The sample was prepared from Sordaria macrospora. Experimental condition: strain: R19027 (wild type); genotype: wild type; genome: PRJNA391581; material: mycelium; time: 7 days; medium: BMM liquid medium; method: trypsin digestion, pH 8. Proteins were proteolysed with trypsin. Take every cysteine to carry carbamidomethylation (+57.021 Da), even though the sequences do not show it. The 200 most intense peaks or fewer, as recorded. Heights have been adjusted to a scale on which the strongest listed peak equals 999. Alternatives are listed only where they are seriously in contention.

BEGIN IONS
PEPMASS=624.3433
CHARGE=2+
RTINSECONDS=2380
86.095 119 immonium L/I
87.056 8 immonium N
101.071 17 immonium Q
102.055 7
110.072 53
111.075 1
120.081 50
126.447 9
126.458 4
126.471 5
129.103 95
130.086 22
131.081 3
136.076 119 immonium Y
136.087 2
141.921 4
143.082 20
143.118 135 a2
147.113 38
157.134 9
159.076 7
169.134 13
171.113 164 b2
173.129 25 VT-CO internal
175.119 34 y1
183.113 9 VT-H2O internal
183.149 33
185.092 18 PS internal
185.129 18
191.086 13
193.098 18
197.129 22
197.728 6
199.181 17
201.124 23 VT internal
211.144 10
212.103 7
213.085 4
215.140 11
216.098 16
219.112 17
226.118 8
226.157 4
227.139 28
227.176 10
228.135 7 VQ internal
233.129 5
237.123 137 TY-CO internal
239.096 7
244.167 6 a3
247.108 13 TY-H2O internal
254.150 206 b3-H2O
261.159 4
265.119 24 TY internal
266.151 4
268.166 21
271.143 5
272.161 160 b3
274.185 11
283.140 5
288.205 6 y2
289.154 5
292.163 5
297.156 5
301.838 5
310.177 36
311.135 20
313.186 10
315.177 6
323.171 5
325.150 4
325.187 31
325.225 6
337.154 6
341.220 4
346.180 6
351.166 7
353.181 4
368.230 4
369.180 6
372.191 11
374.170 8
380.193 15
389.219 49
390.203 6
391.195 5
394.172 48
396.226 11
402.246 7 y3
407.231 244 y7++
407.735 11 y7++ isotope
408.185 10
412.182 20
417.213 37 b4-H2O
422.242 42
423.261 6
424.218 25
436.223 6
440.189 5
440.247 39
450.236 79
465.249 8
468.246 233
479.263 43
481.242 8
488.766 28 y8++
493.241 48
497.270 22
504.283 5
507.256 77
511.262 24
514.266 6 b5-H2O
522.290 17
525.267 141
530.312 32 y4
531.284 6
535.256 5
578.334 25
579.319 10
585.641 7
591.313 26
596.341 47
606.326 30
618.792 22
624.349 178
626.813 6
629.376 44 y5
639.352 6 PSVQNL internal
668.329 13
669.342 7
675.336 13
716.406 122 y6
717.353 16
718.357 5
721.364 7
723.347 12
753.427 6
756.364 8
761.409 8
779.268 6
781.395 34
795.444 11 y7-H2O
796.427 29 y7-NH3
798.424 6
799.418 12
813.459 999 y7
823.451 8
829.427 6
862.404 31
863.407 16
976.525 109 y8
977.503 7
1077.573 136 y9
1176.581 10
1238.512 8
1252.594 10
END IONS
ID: AVTYPSVQNLR, 99%
Modifications: none
Monoisotopic mass: 1246.6670 Da
Error: +4.1 ppm
Observed mass: 1246.672 Da
Residues the ladder does not order: A1-V2